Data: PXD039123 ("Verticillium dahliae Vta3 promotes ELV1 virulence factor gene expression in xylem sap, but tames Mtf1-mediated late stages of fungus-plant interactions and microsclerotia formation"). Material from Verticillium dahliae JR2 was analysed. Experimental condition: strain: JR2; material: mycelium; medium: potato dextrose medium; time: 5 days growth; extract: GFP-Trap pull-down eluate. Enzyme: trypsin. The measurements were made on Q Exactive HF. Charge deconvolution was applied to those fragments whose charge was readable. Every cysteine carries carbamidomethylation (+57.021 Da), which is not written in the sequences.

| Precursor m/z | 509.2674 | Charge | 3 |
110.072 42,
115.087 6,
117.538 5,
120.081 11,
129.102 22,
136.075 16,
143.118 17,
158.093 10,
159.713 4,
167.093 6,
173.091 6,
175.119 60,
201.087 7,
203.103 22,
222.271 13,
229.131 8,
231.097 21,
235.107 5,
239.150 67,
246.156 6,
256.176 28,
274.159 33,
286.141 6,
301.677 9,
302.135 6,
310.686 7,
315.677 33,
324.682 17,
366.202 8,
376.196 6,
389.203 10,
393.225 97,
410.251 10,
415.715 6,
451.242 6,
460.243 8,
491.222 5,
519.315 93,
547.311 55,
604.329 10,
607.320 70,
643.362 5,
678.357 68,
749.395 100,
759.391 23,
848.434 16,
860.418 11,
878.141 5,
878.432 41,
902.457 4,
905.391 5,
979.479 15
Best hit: VRPGHTEAAVDFAR
Confidence in the match: 0.99
Modified residues: none
Theoretical neutral mass: 1524.7797 Da
Share of listed intensity explained: 89%
Neutral mass: 1524.780 Da
Order not shown by the fragments: V1-R2, P3-G4, V10-D11
Peak identities: 749.395: y7, 393.225: y3, 519.315: a5, 607.320: y5, 678.357: y6, 239.150: b2-NH3, 175.119: y1, 547.311: b5, 110.072: immonium H, 878.432: y8, 274.159: b5++, 315.677: b6-H2O++, 256.176: b2, 759.391: b7-H2O, 203.103: int. TE-CO, 231.097: int. TE, 324.682: b6++, 848.434: b8, 979.479: y9, 860.418: y8-H2O, 120.081: b2-NH3++, 158.093: y1-NH3, 410.251: b4, 389.203: b7++, 366.202: y7-H2O++, 460.243: b9++, 229.131: y2-NH3, 201.087: int. EA, 302.135: int. TEA, 415.715: b8-H2O++, 173.091: int. EA-CO, 286.141: int. AVD, 246.156: y2, 376.196: y3-NH3, 451.242: b9-H2O++, 491.222: y4-NH3, 902.457: b9-NH3